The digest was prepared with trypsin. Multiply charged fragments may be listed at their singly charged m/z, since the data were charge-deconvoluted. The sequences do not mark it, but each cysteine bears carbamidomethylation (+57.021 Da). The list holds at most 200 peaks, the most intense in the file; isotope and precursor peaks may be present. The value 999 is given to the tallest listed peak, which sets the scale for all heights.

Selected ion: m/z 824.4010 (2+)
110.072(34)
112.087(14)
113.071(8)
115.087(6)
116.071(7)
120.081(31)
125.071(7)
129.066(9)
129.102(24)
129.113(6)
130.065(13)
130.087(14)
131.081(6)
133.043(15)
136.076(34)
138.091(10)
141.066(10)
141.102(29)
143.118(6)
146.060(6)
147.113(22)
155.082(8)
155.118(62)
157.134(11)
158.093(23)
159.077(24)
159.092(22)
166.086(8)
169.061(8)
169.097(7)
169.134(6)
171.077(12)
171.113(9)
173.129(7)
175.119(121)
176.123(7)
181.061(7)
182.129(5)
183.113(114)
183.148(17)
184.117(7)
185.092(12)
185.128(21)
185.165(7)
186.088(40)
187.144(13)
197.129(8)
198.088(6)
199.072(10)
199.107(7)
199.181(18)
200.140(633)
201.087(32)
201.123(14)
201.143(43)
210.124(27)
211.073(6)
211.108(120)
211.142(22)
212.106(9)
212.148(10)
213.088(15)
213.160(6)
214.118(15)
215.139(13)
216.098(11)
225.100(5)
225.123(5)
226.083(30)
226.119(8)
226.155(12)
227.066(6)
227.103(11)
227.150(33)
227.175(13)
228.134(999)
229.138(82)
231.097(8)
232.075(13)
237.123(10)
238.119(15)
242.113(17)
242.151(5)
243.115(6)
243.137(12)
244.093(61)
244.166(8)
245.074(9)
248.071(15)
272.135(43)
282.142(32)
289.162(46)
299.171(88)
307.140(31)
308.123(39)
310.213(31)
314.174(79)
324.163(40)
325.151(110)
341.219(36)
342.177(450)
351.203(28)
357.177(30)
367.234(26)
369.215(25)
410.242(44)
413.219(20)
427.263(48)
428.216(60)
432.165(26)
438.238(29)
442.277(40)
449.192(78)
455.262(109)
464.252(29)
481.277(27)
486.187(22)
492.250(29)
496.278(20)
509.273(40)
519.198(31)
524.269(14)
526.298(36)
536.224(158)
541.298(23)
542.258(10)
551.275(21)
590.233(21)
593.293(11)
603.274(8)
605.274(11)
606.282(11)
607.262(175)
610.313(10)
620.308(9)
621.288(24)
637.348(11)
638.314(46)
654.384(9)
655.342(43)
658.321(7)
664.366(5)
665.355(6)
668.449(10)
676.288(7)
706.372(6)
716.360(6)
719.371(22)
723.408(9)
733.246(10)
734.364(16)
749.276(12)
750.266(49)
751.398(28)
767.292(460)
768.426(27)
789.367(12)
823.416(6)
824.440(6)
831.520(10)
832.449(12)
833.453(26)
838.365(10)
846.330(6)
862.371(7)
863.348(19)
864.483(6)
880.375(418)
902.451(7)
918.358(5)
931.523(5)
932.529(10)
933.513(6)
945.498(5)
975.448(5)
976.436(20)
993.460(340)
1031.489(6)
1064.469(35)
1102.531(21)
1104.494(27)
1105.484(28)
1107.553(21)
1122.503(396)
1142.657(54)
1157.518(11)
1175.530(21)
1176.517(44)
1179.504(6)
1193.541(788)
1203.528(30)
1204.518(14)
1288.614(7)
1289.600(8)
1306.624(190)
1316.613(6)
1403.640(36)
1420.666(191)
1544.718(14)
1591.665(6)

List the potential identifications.
NLNIAELLCASCNR
P(correct): 99%

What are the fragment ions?
imm R-NH3 (112.087), imm R (129.113), internal AS-CO (131.081), imm C(cam) (133.043), internal AS-H2O (141.066), internal IA-CO (157.134), y1-NH3 (158.093), internal AS (159.077), y1 (175.119), y1 iso1 (176.123), internal IA (185.128), internal LL-CO (199.181), a2 (200.140), internal AE (201.087), a2 iso1 (201.143), b2-H2O (210.124), b2-NH3 (211.108), internal LL (227.175), b2 (228.134), b2 iso1 (229.138), internal CA (232.075), internal SC (248.071), y2-NH3 (272.135), y2 (289.162), internal NIA (299.171), b3-H2O (324.163), b3-NH3 (325.151), internal LNI (341.219), b3 (342.177), internal NIAE (428.216), y3-NH3 (432.165), b4-NH3 (438.238), y3 (449.192), b4 (455.262), b5-NH3 (509.273), y4-NH3 (519.198), b5 (526.298), y4 (536.224), y5-NH3 (590.233), y5 (607.262), b6-NH3 (638.314), b6 (655.342), y6-H2O (749.276), y6-NH3 (750.266), b7-NH3 (751.398), y6 (767.292), b7 (768.426), y7-H2O (862.371), y7-NH3 (863.348), b8-NH3 (864.483), y7 (880.375), y8-H2O (975.448), y8-NH3 (976.436), y8 (993.460), y9-H2O (1104.494), y9-NH3 (1105.484), y9 (1122.503), y10-H2O (1175.530), y10-NH3 (1176.517), y10 (1193.541), y11-H2O (1288.614), y11-NH3 (1289.600), y11 (1306.624), y12-NH3 (1403.640), y12 (1420.666)

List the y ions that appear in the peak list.
y1, y2, y3, y4, y5, y6, y7, y8, y9, y10, y11 and y12.

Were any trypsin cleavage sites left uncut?
No missed cleavages.

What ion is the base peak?
What appears at m/z 228.134 is b2, namely the first 2 residues (NL), charge 1+.